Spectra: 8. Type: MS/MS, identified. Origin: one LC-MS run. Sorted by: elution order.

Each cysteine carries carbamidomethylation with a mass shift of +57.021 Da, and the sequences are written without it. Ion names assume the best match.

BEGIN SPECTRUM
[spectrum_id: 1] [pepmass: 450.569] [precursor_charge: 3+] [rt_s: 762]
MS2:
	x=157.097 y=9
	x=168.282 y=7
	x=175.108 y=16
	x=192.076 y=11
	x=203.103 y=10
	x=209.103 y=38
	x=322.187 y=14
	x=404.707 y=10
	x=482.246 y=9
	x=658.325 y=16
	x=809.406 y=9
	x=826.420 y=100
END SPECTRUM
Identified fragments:
m/z 658.325: y6
m/z 826.420: y8 +PA
m/z 482.246: y9++ +H
m/z 203.103: b2 +TT
m/z 809.406: y8-NH3
m/z 404.707: y8-H2O++
m/z 175.108: a2
m/z 209.103: int(AH)
m/z 322.187: int(IAH)
Rank 1: TTIAHPATTSHGR
Probability: 0.90
Other possibilities: n/a
PTMs: none
Protein: O-succinylhomoserine sulfhydrylase (metZ, P55218)
Precursor neutral mass: 1348.685 Da
Residues the ladder does not order: I3-A4, P6-A7, T8-R13

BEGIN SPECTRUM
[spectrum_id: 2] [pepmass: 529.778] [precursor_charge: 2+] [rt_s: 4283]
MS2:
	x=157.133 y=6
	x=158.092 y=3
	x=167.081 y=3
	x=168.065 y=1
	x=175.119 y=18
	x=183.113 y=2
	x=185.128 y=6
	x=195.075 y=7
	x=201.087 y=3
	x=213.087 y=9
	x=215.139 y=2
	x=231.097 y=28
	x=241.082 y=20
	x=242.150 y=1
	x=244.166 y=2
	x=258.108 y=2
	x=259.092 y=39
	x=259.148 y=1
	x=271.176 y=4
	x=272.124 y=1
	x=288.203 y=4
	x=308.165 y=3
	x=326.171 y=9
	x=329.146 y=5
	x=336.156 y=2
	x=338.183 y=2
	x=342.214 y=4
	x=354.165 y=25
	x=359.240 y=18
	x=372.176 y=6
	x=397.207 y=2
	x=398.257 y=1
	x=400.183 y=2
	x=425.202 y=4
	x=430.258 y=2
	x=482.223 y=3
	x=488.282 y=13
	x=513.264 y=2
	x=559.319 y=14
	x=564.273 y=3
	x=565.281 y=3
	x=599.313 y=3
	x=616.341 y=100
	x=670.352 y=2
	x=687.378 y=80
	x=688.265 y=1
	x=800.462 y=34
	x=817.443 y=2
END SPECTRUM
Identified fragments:
m/z 175.119: y1 +R
m/z 288.203: y2 +L
m/z 359.240: y3 +A
m/z 488.282: y4 +E
m/z 559.319: y5 +A
m/z 616.341: y6 +G
m/z 687.378: y7 +A
m/z 800.462: y8 +L
m/z 259.092: b2 +EE
m/z 372.176: b3 +L
m/z 158.092: y1-NH3
m/z 271.176: y2-NH3
m/z 342.214: y3-NH3
m/z 599.313: y6-NH3
m/z 670.352: y7-NH3
m/z 241.082: b2-H2O
m/z 354.165: b3-H2O
m/z 425.202: b4-H2O
m/z 482.223: b5-H2O
m/z 231.097: a2
m/z 157.133: int(LA-CO)
m/z 185.128: int(LA)
m/z 201.087: int(AE)
m/z 242.150: int(LAG)
m/z 258.108: int(GAE)
m/z 272.124: int(AEA)
m/z 329.146: int(AGAE)
Rank 1: EELAGAEALR
Probability: 0.99
Other possibilities: n/a
PTMs: none
Protein: Protein translocase subunit SecA (secA, Q9LCT3)
Precursor neutral mass: 1057.541 Da
Residues the ladder does not order: none

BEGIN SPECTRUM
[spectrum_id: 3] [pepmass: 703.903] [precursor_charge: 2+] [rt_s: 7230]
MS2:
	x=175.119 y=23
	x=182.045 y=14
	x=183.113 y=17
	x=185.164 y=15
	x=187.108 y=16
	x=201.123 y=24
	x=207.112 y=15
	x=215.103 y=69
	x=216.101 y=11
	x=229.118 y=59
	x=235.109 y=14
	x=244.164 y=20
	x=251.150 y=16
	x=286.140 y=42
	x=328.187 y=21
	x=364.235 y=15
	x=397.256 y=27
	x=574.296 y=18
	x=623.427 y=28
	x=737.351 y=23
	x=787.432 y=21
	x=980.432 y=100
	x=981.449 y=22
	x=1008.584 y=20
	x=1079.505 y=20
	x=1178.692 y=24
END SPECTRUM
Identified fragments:
m/z 397.256: y3 +HLK
m/z 623.427: y5 +IL
m/z 1008.584: y9
m/z 1178.692: y11 +GL
m/z 229.118: b2 +VE
m/z 286.140: b3 +G
m/z 201.123: a2
m/z 364.235: int(ILH)
Rank 1: VEGLDNGVILHLK
Probability: 0.90
Other possibilities: n/a
PTMs: none
Protein: Soluble pyridine nucleotide transhydrogenase (sthA, P57112)
Precursor neutral mass: 1405.791 Da
Residues the ladder does not order: V1-E2, D5-V8, H11-K13

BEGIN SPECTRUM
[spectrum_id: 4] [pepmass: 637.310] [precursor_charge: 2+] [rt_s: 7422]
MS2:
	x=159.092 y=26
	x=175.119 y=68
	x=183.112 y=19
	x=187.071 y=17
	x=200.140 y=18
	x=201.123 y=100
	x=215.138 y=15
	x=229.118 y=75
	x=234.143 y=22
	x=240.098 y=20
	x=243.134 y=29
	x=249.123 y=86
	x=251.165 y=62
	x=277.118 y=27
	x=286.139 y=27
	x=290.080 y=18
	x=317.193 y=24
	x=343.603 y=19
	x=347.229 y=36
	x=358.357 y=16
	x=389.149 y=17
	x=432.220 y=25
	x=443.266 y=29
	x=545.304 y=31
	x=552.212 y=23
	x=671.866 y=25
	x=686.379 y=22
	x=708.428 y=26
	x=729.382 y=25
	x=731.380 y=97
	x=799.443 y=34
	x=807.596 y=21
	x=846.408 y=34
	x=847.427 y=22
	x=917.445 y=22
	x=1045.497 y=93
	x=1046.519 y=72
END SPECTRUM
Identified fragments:
m/z 175.119: y1 +R
m/z 317.193: y3 +AA
m/z 432.220: y4 +D
m/z 545.304: y5 +L
m/z 731.380: y6 +W
m/z 846.408: y7 +D
m/z 917.445: y8 +A
m/z 1045.497: y10 +GA
m/z 229.118: b2 +VE
m/z 286.139: b3 +G
m/z 201.123: a2
m/z 187.071: int(EG)
m/z 159.092: immonium W
Rank 1: VEGAADWLDAAR
Probability: 0.99
Other possibilities: n/a
PTMs: none
Protein: Precorrin-3 methylase CobJ (cobJ, Q9HZU4)
Precursor neutral mass: 1272.605 Da
Residues the ladder does not order: V1-E2

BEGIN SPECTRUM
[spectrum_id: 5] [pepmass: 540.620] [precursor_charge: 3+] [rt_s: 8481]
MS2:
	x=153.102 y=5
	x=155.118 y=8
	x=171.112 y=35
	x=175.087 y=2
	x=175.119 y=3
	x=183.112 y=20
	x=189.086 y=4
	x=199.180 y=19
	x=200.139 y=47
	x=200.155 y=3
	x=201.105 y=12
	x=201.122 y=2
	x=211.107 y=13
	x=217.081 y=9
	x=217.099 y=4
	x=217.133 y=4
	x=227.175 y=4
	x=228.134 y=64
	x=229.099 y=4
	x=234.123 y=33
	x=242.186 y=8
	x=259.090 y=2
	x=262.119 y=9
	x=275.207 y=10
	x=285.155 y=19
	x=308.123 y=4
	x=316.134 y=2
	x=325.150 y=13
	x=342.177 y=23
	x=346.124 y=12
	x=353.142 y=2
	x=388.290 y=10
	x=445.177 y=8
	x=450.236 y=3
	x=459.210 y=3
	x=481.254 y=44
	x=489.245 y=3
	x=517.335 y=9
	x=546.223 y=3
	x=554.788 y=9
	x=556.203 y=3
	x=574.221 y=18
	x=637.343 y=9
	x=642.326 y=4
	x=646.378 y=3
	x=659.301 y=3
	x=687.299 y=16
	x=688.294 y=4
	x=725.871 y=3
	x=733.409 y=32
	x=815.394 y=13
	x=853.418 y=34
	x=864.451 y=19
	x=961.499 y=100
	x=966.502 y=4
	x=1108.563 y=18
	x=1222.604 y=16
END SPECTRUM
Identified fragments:
m/z 275.207: y2 +KK
m/z 388.290: y3 +L
m/z 517.335: y4 +E
m/z 646.378: y5 +E
m/z 733.409: y6 +S
m/z 864.451: y7 +M
m/z 961.499: y8 +P
m/z 481.254: y8++
m/z 1108.563: y9 +F
m/z 554.788: y9++
m/z 1222.604: y10 +N
m/z 171.112: b2 +GL
m/z 285.155: b3 +N
m/z 153.102: b2-H2O
m/z 642.326: b6-NH3
m/z 189.086: int(SE-CO)
m/z 200.139: int(LN-CO)
m/z 201.105: int(PM-CO)
m/z 217.081: int(SE)
m/z 228.134: int(LN)
m/z 229.099: int(PM)
m/z 234.123: int(NF-CO)
m/z 242.186: int(LK)
m/z 259.090: int(EE)
m/z 262.119: int(NF)
m/z 316.134: int(PMS)
m/z 342.177: int(NLN)
m/z 346.124: int(SEE)
m/z 445.177: int(PMSE)
m/z 459.210: int(SEEL)
m/z 489.245: int(NLNF)
m/z 687.299: int(PMSEEL)
Rank 1: GLNLNFPMSEELKK
Probability: 0.99
Other possibilities: n/a
PTMs: none
Protein: L-glutamate/L-aspartate-binding protein (PA1342, Q9I402)
Precursor neutral mass: 1618.838 Da
Residues the ladder does not order: G1-L2

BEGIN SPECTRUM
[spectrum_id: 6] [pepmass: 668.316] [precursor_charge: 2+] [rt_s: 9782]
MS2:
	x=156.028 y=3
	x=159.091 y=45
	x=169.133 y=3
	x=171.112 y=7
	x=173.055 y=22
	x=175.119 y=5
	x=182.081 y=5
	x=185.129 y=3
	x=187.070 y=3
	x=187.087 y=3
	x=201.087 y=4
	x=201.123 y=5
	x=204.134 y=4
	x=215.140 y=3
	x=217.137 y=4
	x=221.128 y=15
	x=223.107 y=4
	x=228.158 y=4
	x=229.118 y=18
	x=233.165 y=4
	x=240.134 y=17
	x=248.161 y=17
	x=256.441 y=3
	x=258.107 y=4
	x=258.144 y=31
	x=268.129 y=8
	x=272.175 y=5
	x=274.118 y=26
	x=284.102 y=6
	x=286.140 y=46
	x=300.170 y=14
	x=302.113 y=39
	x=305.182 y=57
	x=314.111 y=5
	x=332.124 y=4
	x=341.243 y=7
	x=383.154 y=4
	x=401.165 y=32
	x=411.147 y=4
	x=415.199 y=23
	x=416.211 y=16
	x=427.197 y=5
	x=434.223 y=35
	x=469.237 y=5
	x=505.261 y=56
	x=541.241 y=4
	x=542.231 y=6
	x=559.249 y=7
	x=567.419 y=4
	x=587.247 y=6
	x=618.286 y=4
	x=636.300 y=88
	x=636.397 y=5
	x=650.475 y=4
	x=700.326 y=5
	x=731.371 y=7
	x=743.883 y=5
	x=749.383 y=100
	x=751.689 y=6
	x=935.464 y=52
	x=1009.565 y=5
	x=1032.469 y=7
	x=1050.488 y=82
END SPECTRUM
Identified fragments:
m/z 248.161: y2 +TK
m/z 305.182: y3 +G
m/z 434.223: y4 +E
m/z 505.261: y5 +A
m/z 636.300: y6 +M
m/z 749.383: y7 +L
m/z 935.464: y8 +W
m/z 1050.488: y9 +D
m/z 173.055: b2 +DG
m/z 286.140: b3 +L
m/z 401.165: b4 +D
m/z 587.247: b5 +W
m/z 700.326: b6 +L
m/z 416.211: y4-H2O
m/z 618.286: y6-H2O
m/z 731.371: y7-H2O
m/z 1032.469: y9-H2O
m/z 268.129: b3-H2O
m/z 383.154: b4-H2O
m/z 258.144: a3
m/z 559.249: a5
m/z 171.112: int(GL)
m/z 187.070: int(EG)
m/z 201.087: int(AE)
m/z 201.123: int(LD-CO)
m/z 229.118: int(LD)
m/z 258.107: int(AEG)
m/z 272.175: int(WL-CO)
m/z 274.118: int(DW-CO)
m/z 300.170: int(WL)
m/z 302.113: int(DW)
m/z 332.124: int(MAE)
m/z 415.199: int(LDW)
m/z 159.091: immonium W
Rank 1: DGLDWLMAEGTK
Probability: 0.99
Other possibilities: n/a
PTMs: none
Protein: DNA gyrase subunit B (gyrB, Q9I7C2)
Precursor neutral mass: 1334.617 Da
Residues the ladder does not order: D1-G2, T11-K12

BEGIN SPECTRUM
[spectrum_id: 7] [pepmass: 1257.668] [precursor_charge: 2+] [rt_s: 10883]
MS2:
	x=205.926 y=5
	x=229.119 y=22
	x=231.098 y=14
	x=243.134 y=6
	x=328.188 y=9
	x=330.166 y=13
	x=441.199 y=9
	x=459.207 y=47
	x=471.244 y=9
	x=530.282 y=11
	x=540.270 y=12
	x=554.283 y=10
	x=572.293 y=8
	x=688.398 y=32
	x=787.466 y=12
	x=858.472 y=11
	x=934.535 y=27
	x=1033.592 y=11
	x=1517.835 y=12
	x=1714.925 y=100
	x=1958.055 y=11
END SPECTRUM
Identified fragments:
m/z 688.398: y6
m/z 787.466: y7 +V
m/z 934.535: y8 +F
m/z 1714.925: y16
m/z 231.098: b2 +TE
m/z 330.166: b3 +V
m/z 459.207: b4 +E
m/z 441.199: b4-H2O
m/z 540.270: b5-H2O
m/z 229.119: int(EV)
m/z 243.134: int(LE)
m/z 328.188: int(VEV)
m/z 471.244: int(EVLE)
Rank 1: TEVEVLEPTGPDTLVFVTVNQVK
Probability: 0.90
Other possibilities: n/a
PTMs: none
Protein: Probable ATP-binding component of ABC transporter (PA3187, Q9HZ51)
Precursor neutral mass: 2513.321 Da
Residues the ladder does not order: T1-E2, V5-E7, P8-V15, T18-K23

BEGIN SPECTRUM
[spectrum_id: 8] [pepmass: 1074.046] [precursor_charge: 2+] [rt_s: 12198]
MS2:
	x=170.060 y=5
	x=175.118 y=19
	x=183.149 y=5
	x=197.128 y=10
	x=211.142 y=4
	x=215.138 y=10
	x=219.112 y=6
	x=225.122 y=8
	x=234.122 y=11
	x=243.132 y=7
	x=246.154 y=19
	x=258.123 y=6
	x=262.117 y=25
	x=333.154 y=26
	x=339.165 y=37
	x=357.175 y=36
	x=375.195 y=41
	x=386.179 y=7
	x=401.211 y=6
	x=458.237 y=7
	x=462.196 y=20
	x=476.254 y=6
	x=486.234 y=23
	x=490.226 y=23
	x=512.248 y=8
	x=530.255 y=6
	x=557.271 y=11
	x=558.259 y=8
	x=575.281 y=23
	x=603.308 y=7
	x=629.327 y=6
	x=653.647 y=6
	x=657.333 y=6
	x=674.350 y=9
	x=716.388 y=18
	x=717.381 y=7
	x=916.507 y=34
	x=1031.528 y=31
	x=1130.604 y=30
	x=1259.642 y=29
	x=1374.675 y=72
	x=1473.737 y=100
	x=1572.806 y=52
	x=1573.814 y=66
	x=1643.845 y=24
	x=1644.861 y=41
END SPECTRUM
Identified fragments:
m/z 175.118: y1 +R
m/z 246.154: y2 +A
m/z 375.195: y3 +E
m/z 490.226: y4 +D
m/z 603.308: y5 +I
m/z 716.388: y6 +L
m/z 916.507: y8 +SI
m/z 1031.528: y9 +D
m/z 1130.604: y10 +V
m/z 1259.642: y11 +E
m/z 1374.675: y12 +D
m/z 1473.737: y13 +V
m/z 1572.806: y14 +V
m/z 1643.845: y15 +A
m/z 243.132: b2 +EL
m/z 357.175: b3 +N
m/z 575.281: b5 +FA
m/z 674.350: b6 +V
m/z 225.122: b2-H2O
m/z 339.165: b3-H2O
m/z 486.234: b4-H2O
m/z 557.271: b5-H2O
m/z 558.259: b5-NH3
m/z 215.138: a2
m/z 219.112: int(FA)
m/z 234.122: int(NF-CO)
m/z 262.117: int(NF)
m/z 333.154: int(NFA)
m/z 1573.814: y14 13C
m/z 1644.861: y15 13C
Rank 1: ELNFAVVDEVDSILIDEAR
Probability: 0.99
Other possibilities: n/a
PTMs: none
Protein: Protein translocase subunit SecA (secA, Q9LCT3)
Precursor neutral mass: 2146.077 Da
Residues the ladder does not order: E1-L2, S12-I13

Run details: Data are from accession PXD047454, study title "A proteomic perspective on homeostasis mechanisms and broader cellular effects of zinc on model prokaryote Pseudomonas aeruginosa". The material is from Pseudomonas aeruginosa PAO1. Sample details: material: cells; medium: M9 minimal medium; time: 16 h (mid-log phase). Peptides were generated by digestion with trypsin. The instrument was Q Exactive.